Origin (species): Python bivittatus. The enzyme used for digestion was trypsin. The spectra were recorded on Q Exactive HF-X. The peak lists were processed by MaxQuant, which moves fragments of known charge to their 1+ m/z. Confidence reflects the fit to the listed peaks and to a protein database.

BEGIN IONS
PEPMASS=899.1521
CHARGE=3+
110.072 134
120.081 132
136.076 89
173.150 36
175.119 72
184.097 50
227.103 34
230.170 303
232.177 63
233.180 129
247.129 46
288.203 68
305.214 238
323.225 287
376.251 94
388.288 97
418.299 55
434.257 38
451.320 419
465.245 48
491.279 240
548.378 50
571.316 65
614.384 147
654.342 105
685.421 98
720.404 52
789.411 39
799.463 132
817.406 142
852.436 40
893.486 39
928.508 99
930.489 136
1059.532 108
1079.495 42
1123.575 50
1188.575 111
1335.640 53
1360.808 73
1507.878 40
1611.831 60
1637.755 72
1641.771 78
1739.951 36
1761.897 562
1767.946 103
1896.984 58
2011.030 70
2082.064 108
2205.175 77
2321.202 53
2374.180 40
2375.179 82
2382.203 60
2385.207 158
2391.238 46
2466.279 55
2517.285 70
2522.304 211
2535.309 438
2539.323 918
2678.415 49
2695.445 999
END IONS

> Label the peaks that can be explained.
| m/z | ion |
|---|---|
| 451.320 | y1 +K[TMTpro] |
| 614.384 | y2 +Y |
| 685.421 | y3 +A |
| 799.463 | y4 +N |
| 928.508 | y5 +E |
| 1360.808 | y6 +K[TMTpro] |
| 1507.878 | y7 +F |
| 2205.175 | y12 |
| 376.251 | b1 +[TMTpro]-A |
| 491.279 | b2 +D |
| 654.342 | b3 +Y |
| 817.406 | b4 +Y |
| 930.489 | b5 +L |
| 1059.532 | b6 +E |
| 1188.575 | b7 +E |
| 1335.640 | b8 +F |
| 1767.946 | b9 +K[TMTpro] |
| 1896.984 | b10 +E |
| 2011.030 | b11 +N |
| 2082.064 | b12 +A |
| 789.411 | a4 |
| 1739.951 | a9 |
| 893.486 | precursor-NH3+++ |
| 2695.445 | precursor |
| 120.081 | imm. F |
| 136.076 | imm. Y |
| 305.214 | intact tag |

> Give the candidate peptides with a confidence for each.
[TMTpro]-ADYYLEEFK[TMTpro]ENAYK[TMTpro] [0.99]

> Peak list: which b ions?
b1, b2, b3, b4, b5, b6, b7, b8, b9, b10, b11 and b12.

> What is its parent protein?
Protein-L-isoaspartate O-methyltransferase domain-containing protein 2 isoform X1 (PCMTD2, A0A9F5IUC5), residues 39 to 52.

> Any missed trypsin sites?
The missed-cleavage count is 1, with no cut after K9.

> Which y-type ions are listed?
y1, y2, y3, y4, y5, y6, y7 and y12.